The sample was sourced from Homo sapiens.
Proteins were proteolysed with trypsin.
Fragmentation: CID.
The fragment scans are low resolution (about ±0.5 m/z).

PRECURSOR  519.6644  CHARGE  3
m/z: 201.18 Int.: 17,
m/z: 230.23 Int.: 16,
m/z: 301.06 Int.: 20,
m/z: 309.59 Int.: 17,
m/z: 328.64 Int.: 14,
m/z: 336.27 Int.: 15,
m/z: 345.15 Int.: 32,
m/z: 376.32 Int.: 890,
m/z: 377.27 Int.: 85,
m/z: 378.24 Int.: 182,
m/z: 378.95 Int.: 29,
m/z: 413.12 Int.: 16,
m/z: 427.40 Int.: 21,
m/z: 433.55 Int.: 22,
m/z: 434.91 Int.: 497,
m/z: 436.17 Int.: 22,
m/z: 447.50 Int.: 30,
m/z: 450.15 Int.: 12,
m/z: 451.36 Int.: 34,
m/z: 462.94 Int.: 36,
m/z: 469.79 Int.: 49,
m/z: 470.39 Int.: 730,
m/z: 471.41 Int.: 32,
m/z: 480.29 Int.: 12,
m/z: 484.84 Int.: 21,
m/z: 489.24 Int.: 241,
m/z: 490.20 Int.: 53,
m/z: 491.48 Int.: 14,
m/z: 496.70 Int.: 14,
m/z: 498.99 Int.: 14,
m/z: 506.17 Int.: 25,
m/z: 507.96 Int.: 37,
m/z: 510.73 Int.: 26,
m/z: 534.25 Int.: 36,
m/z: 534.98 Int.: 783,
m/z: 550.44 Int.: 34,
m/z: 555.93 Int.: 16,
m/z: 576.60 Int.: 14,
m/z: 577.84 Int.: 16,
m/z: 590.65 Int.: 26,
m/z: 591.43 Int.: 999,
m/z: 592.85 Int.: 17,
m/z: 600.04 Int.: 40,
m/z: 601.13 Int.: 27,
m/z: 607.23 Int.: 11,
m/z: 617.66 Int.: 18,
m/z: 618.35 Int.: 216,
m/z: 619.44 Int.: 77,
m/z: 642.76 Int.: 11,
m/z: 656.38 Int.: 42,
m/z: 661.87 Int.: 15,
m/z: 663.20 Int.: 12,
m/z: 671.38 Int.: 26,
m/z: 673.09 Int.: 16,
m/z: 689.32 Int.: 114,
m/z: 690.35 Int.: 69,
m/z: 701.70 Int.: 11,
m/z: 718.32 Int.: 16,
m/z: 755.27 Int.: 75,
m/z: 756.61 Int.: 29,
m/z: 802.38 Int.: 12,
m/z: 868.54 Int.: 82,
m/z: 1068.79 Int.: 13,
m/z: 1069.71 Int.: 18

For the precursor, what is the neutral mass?
1555.971 Da, which is the difference m/z − 1.00728 multiplied by 3.

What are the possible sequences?
- [TMT6plex]-NIAQVLAELK[TMT6plex]	high, 99%

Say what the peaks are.
mz,ion
591.43,b(9)(2+)
376.32,y(1)
534.98,b(8)(2+)
470.39,b(7)(2+)
434.91,b(6)(2+)
489.24,y(2)
618.35,y(3)
378.24,b(5)(2+)
689.32,y(4)
377.27,y(1) 13C
868.54,b(6)
619.44,y(3) 13C
755.27,b(5)
490.20,y(2) 13C
656.38,b(4)
451.36,y(6)(2+)
345.15,y(4)(2+)
671.38,y(4)-H2O

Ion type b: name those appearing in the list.
b4, b5, b6, b7, b8 and b9.

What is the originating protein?
AP-1 complex subunit beta-1 (AP1B1, Q10567), residues 350 to 359; it is shared, with other genes numbering 1.